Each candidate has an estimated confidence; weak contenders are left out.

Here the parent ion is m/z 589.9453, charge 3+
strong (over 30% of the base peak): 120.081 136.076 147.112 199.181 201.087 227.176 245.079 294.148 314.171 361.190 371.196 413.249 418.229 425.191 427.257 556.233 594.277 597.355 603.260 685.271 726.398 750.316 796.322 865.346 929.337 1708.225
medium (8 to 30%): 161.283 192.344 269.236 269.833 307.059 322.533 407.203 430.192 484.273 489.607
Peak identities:
y1	147.112
y2	294.148
y3	425.191
y4	556.233
y5	685.271
y7	929.337
b2	227.176
b4	427.257
b6	597.355
b7	726.398
y3-CH4SO	361.190
y6-CH4SO	750.316
y7-CH4SO	865.346
a2	199.181
internal EA	201.087
internal DE	245.079
internal IEA	314.171
Candidate sequences:
- LIEAVAELDEEMMM[+15.9949]K, fairly confident, 95%
Molecular formula: C74H126N16O27S3
Theoretical neutral mass: 1766.8140 Da
Mass error: +0.0 ppm
Intensity explained: 61%
Cleavages seen: 10 of 14
Observed mass: 1766.814 Da

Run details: Protease used: trypsin. MS/MS on Q Exactive HF, fragmentation by HCD.